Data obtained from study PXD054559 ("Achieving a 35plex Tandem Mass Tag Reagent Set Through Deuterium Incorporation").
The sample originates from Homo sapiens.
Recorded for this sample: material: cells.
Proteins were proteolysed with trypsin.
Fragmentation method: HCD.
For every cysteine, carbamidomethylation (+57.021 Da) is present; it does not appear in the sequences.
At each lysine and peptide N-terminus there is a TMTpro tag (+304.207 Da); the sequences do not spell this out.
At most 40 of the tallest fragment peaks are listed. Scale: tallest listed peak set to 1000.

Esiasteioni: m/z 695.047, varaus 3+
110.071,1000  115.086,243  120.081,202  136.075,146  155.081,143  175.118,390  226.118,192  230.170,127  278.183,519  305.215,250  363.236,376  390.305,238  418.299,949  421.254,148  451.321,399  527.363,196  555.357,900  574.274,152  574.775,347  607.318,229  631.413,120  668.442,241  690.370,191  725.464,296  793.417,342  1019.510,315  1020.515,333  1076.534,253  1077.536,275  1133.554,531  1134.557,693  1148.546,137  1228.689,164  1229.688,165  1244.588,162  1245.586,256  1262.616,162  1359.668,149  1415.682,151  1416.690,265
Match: IHLGPQGGPESVGEVFR
Match confidence: confident
Mods: only the fixed ones
Explained intensity: 76%
Source protein: Armadillo repeat-containing protein 5 (ARMC5, Q96C12)
Taxon: Homo sapiens
Marked peaks: 110.071 (immonium H) | 418.299 (b1+) | 555.357 (b2+) | 1134.557 (y11+ isotope) | 1133.554 (y11+) | 278.183 (b2++) | 175.118 (y1+) | 363.236 (b4++) | 793.417 (y7+) | 1020.515 (y9+ isotope) | 1019.510 (y9+) | 725.464 (b4+) | 1077.536 (y10+ isotope) | 1076.534 (y10+) | 305.215 (tag ion) | 668.442 (b3+) | 390.305 (a1+) | 607.318 (y5+) | 120.081 (immonium F) | 527.363 (a2+) | 226.118 (internal PQ) | 1244.588 (y12-NH3+) | 1415.682 (y14+) | 421.254 (y3+) | 155.081 (internal GP)